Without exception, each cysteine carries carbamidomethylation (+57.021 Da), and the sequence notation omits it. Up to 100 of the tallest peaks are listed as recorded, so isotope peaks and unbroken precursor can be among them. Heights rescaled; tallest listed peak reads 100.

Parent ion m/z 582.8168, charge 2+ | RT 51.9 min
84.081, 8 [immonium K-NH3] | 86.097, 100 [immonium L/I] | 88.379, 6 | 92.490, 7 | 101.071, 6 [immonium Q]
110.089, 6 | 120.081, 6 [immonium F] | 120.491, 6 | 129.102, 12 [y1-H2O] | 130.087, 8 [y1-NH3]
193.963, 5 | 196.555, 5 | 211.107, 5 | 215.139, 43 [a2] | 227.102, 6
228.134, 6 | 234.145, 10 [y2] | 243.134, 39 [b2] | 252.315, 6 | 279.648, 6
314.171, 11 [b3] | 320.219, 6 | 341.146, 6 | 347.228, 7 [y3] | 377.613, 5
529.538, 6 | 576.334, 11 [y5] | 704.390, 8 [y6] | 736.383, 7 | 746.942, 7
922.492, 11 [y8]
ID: IEAFQTQISK (prob. 99%)
Monoisotopic mass: 1163.6186 Da; Intensity explained: 73%; Cleavages seen: 6 of 9; From protein: Proteasome activator complex subunit 1 (PSME1, A0A671VJV3); Organism: Sparus aurata; Residues whose order the peaks leave open: I1-E2, T6-Q7, S9-K10

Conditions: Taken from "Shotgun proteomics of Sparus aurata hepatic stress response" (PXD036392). The specimen is from Sparus aurata. Conditions of this sample: material: liver; trial: net handling; time: 45 days. Digest: trypsin. Acquisition instrument: Q Exactive.